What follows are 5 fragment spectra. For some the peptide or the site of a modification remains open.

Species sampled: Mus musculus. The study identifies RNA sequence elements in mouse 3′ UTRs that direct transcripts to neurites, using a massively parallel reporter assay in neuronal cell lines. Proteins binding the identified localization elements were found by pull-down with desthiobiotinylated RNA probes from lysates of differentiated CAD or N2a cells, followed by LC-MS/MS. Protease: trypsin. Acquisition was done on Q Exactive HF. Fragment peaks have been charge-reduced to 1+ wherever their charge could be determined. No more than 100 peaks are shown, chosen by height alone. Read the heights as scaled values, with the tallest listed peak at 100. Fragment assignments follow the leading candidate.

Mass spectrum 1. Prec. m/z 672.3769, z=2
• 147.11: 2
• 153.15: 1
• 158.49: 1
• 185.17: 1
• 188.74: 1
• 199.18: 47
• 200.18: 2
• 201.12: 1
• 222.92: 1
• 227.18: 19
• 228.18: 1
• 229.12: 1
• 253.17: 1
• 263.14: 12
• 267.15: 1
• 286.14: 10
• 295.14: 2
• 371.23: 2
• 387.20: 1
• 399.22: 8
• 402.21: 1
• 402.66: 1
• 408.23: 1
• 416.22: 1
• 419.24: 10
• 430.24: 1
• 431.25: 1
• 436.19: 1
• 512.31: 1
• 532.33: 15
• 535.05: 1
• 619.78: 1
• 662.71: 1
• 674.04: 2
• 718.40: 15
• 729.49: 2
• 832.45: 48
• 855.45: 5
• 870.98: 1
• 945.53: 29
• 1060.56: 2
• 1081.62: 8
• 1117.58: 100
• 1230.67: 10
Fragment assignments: y1 at 147.11, y7 at 832.45, y8 at 945.53, y10 at 1117.58, y11 at 1230.67, b2 at 227.18, b4 at 399.22, b5 at 512.31, a2 at 199.18, a4 at 371.23, internal VT at 201.12, internal LD at 229.12, internal LDG at 286.14, a2 iso1 at 200.18, b2 iso1 at 228.18
Proposed sequence: LLDGLEVTAREK
Confidence in the match: uncertain, 45%
Alternative assignments: anything else (uncertain, 55%)

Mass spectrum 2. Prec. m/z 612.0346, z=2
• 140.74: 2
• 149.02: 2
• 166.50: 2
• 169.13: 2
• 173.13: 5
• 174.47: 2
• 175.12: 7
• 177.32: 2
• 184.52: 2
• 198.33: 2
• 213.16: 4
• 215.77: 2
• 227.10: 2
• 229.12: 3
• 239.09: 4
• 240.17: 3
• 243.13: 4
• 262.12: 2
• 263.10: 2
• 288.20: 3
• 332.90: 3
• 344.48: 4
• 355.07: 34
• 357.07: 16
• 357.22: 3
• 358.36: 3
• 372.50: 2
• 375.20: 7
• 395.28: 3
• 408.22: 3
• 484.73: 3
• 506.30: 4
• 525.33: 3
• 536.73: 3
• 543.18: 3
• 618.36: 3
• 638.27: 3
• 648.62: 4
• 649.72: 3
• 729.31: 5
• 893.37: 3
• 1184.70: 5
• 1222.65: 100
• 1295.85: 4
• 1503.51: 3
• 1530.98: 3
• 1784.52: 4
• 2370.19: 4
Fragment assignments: nothing assigned
Proposed sequence: no reliable match

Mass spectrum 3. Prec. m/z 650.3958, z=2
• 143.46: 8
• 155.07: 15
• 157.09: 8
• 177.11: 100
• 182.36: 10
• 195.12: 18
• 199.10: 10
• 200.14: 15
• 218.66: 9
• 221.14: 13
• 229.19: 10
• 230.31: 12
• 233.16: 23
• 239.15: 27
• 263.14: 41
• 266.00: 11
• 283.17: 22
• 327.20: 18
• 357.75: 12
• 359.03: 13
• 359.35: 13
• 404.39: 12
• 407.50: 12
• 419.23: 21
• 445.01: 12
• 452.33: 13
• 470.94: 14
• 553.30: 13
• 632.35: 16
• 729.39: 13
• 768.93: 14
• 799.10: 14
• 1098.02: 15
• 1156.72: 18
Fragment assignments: nothing assigned
Proposed sequence: unassigned

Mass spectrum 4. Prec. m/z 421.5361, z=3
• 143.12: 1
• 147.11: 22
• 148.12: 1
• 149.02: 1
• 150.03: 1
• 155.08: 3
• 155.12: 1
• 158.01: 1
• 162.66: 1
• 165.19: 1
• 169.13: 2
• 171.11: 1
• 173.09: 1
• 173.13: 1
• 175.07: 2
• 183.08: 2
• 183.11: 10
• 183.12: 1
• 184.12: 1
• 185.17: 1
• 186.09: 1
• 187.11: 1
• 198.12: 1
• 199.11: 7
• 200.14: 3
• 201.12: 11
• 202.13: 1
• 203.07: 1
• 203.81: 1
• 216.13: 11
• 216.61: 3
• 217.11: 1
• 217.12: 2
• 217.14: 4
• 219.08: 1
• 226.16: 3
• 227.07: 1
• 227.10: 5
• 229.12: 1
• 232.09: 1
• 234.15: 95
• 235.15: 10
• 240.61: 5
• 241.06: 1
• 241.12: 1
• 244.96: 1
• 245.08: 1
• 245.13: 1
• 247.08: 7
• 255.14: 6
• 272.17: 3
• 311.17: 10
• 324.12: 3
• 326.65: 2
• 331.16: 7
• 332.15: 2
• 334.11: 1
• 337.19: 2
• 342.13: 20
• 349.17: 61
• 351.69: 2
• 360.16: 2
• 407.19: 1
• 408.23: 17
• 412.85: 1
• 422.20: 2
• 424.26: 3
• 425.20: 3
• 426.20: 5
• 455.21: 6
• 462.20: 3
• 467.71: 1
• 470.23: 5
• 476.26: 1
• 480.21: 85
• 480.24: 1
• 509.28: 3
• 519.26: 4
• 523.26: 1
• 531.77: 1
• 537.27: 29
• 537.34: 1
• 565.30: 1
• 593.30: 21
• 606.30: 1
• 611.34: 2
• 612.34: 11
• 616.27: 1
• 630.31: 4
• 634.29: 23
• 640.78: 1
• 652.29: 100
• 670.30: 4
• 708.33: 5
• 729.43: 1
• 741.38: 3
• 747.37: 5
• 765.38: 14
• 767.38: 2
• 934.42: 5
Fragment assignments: y1 at 147.11, y2 at 234.15, y3 at 349.17, y4 at 480.21, y4++ at 240.61, y5 at 593.30, y6 at 708.33, y8 at 934.42, y8++ at 467.71, y9++ at 531.77, b6 at 670.30, y2-H2O at 216.13, y2-NH3 at 217.12, y3-H2O at 331.16, y3-NH3 at 332.15, y4-H2O at 462.20, y4-NH3++ at 232.09, b2-H2O at 183.08, b3-H2O at 311.17, b4-H2O at 408.23, b5-H2O at 537.27, b6-H2O at 652.29, b6-H2O++ at 326.65, b7-H2O at 765.38, a2 at 173.09, internal DS-CO at 175.07, internal PE-CO at 199.11, internal AK at 200.14, internal DL-CO at 201.12, internal DS at 203.07, internal LM-CO at 217.14, internal MD-CO at 219.08, internal KP at 226.16, internal ED-H2O at 227.07, internal PE at 227.10, internal DL at 229.12, internal ED at 245.08, internal LM at 245.13, internal MD at 247.08, internal PED-H2O at 324.12, internal MDS at 334.11, internal PED at 342.13, internal DLM at 360.16, internal PEDL at 455.21, internal KPED at 470.23, y1 iso1 at 148.12, internal DL-CO iso1 at 202.13, y2 iso1 at 235.15
Proposed sequence: EAKPEDLMDSK
Confidence in the match: secure, 98%

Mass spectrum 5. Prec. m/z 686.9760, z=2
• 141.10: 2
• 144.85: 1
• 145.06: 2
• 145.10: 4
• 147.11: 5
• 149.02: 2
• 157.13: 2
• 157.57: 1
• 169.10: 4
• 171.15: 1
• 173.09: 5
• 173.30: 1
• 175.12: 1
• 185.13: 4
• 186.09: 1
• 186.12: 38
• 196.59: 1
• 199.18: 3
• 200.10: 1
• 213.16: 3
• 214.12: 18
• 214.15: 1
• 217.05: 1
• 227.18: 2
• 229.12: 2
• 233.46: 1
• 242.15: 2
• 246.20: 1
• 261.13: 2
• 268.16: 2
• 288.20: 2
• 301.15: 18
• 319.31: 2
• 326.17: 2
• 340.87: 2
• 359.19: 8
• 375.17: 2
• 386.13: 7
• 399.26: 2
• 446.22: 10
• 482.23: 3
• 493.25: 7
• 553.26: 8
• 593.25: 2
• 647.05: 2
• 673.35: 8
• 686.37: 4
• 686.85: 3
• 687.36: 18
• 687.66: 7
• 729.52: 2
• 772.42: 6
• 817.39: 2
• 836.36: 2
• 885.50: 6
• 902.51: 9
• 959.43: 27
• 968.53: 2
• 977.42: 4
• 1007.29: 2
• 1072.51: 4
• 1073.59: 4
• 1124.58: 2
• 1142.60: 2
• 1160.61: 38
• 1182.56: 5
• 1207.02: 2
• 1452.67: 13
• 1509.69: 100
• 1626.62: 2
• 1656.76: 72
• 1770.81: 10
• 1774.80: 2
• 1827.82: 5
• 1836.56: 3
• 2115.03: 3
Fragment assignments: nothing assigned
Proposed sequence: no peptide assigned